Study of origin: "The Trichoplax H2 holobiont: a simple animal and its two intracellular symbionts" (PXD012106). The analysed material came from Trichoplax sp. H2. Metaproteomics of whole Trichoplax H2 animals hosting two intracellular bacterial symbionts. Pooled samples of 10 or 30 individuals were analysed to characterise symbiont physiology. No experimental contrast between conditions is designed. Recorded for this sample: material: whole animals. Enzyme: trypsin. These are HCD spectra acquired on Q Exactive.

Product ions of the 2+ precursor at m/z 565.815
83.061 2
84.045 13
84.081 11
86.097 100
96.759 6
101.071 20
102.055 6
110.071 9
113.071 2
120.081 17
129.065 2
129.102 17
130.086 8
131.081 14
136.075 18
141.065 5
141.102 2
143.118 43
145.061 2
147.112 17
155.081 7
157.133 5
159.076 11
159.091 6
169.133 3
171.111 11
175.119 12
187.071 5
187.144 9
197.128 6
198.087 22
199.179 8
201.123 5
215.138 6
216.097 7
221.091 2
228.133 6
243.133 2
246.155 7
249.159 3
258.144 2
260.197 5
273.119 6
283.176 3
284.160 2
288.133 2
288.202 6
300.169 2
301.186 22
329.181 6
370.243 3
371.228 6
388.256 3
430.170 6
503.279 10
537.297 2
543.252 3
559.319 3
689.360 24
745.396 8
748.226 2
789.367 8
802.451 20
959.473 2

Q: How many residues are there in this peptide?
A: Number of residues: 10.

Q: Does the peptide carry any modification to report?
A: The answer is no.

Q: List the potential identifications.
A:
1) ASGIIWDQIK [99%]

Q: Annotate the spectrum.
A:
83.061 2 n/a
84.045 13 immonium Q-NH3
84.081 11 immonium K-NH3
86.097 100 immonium L/I
96.759 6 n/a
101.071 20 immonium Q
102.055 6 n/a
110.071 9 n/a
113.071 2 n/a
120.081 17 n/a
129.065 2 n/a
129.102 17 y1-H2O
130.086 8 y1-NH3
131.081 14 a2
136.075 18 n/a
141.065 5 b2-H2O
141.102 2 n/a
143.118 43 int GI-CO
145.061 2 int SG
147.112 17 y1
155.081 7 n/a
157.133 5 n/a
159.076 11 b2
159.091 6 immonium W
169.133 3 n/a
171.111 11 int GI
175.119 12 n/a
187.071 5 n/a
187.144 9 n/a
197.128 6 n/a
198.087 22 b3-H2O
199.179 8 n/a
201.123 5 n/a
215.138 6 n/a
216.097 7 b3
221.091 2 n/a
228.133 6 n/a
243.133 2 n/a
246.155 7 n/a
249.159 3 n/a
258.144 2 int SGI
260.197 5 y2
273.119 6 n/a
283.176 3 n/a
284.160 2 n/a
288.133 2 n/a
288.202 6 n/a
300.169 2 int IW
301.186 22 a4
329.181 6 b4
370.243 3 y3-H2O
371.228 6 y3-NH3
388.256 3 y3
430.170 6 int WDQ
503.279 10 y4
537.297 2 n/a
543.252 3 int IWDQ
559.319 3 n/a
689.360 24 y5
745.396 8 n/a
748.226 2 n/a
789.367 8 n/a
802.451 20 y6
959.473 2 n/a

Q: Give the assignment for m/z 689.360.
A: m/z 689.360 is assigned as y5, that is, the last 5 residues (WDQIK), charge 1+.

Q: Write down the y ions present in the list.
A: y1, y2, y3, y4, y5 and y6.

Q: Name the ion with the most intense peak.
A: m/z 86.097 is assigned as immonium L/I, that is, the immonium ion of leucine or isoleucine.